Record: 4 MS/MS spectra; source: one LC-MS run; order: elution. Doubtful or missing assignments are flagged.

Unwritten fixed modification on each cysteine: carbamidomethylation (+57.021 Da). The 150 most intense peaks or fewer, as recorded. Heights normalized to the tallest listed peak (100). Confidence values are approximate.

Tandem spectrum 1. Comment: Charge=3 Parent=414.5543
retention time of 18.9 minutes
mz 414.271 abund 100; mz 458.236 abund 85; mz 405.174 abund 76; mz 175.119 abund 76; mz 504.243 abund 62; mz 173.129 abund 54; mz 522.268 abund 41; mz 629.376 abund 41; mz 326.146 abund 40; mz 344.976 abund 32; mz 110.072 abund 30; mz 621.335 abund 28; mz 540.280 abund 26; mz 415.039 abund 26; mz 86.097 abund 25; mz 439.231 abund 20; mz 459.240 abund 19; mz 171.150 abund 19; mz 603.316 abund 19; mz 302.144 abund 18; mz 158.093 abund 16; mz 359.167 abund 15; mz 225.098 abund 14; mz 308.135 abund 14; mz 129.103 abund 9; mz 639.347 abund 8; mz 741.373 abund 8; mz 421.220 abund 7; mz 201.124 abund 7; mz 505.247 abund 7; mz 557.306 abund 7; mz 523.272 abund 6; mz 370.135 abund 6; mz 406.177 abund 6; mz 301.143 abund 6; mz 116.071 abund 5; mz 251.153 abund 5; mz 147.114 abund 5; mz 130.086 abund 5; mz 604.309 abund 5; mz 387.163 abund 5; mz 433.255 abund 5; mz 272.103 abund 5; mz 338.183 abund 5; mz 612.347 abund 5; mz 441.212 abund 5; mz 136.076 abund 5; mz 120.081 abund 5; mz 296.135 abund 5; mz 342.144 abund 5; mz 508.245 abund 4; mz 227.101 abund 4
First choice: TSHITVVVS(+27.99)DR
Confidence: 0.90
Peak assignments: 86.097 = imm. L/I | 110.072 = imm. H | 158.093 = y1-NH3+ | 173.129 = int(TV-CO) | 175.119 = y1+ | 201.124 = int(TV) | 225.098 = int(SH) | 251.153 = int(HI) | 308.135 = b3-H2O+ | 326.146 = b3+ | 338.183 = int(SHI) | 387.163 = y3-H2O+ | 405.174 = y3+ | 406.177 = y3+ isotope | 421.220 = b4-H2O+ | 439.231 = b4+ | 504.243 = y4+ | 505.247 = y4+ isotope | 522.268 = b5-H2O+ | 523.272 = b5-H2O+ isotope | 540.280 = b5+ | 603.316 = y5+ | 621.335 = b6-H2O+ | 639.347 = b6+

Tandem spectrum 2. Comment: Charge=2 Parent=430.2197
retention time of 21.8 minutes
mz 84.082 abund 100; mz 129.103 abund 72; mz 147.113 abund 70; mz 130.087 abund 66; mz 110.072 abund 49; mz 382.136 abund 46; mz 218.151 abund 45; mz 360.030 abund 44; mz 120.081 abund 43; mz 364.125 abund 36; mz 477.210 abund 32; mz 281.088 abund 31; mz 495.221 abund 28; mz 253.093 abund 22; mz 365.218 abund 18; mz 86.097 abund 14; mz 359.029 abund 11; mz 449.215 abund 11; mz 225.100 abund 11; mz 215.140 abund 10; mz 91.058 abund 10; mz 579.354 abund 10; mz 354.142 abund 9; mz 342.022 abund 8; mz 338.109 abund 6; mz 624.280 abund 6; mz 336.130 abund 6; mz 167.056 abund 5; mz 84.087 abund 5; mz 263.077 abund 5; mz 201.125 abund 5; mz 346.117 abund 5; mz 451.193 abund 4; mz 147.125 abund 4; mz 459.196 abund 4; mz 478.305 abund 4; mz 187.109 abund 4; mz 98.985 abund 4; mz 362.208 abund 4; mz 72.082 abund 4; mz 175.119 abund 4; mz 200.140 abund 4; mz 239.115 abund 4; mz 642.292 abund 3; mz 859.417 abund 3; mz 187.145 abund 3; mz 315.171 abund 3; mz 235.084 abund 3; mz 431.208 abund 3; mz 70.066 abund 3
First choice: (+27.99)-DHTLFAK
Confidence: 0.90
Peak assignments: 84.082 = imm. K-NH3 | 86.097 = imm. L/I | 110.072 = imm. H | 120.081 = imm. F | 129.103 = y1-H2O+ | 130.087 = y1-NH3+ | 147.113 = y1+ | 187.145 = int(TL-CO) | 200.140 = y2-H2O+ | 201.125 = y2-NH3+ | 215.140 = int(TL) | 218.151 = y2+ | 239.115 = int(HT) | 253.093 = a2+ | 263.077 = b2-H2O+ | 281.088 = b2+ | 354.142 = a3+ | 362.208 = int(TLF) | 364.125 = b3-H2O+ | 365.218 = y3+ | 382.136 = b3+ | 477.210 = b4-H2O+ | 478.305 = y4+ | 495.221 = b4+ | 579.354 = y5+ | 624.280 = b5-H2O+ | 642.292 = b5+

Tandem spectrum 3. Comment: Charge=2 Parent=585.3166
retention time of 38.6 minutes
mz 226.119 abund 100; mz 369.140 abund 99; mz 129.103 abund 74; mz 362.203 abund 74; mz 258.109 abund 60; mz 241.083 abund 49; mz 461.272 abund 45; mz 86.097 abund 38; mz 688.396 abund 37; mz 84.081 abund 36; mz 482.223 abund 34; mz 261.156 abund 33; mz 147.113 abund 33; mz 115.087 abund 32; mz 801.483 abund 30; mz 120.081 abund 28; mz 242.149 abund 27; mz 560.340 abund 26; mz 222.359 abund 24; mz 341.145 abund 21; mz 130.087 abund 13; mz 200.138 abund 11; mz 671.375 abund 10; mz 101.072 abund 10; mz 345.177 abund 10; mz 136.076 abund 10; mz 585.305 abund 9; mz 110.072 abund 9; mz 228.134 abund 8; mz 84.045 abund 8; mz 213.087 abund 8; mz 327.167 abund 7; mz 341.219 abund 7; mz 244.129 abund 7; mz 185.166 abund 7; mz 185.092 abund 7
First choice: (+27.99)-DPQLQVVTNK
Confidence: 0.90
Peak assignments: 84.045 = imm. Q-NH3 | 84.081 = imm. K-NH3 | 86.097 = imm. L/I | 101.072 = imm. Q | 129.103 = y1-H2O+ | 130.087 = y1-NH3+ | 147.113 = y1+ | 200.138 = int(QV-CO) | 213.087 = a2+ | 226.119 = int(PQ) | 228.134 = int(QV) | 241.083 = b2+ | 242.149 = int(QL) | 244.129 = y2-NH3+ | 261.156 = y2+ | 341.145 = a3+ | 341.219 = int(LQV) | 345.177 = y3-NH3+ | 362.203 = y3+ | 369.140 = b3+ | 461.272 = y4+ | 482.223 = b4+ | 560.340 = y5+ | 671.375 = y6-NH3+ | 688.396 = y6+ | 801.483 = y7+

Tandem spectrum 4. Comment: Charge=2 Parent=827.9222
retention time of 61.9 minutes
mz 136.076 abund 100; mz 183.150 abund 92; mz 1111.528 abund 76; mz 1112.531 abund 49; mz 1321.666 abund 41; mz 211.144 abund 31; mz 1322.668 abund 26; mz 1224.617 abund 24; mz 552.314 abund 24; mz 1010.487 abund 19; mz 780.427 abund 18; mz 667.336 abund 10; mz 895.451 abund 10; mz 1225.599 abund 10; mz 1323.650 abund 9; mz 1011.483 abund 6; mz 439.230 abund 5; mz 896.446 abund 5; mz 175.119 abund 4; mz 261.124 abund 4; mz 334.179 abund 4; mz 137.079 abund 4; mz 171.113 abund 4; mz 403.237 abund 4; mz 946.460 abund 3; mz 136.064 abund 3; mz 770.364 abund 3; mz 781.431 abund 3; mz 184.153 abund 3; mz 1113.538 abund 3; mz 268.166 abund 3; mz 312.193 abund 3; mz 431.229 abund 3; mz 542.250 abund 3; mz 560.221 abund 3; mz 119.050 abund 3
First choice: unidentified

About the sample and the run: The proteins had been digested by trypsin. Fragmentation technique: HCD.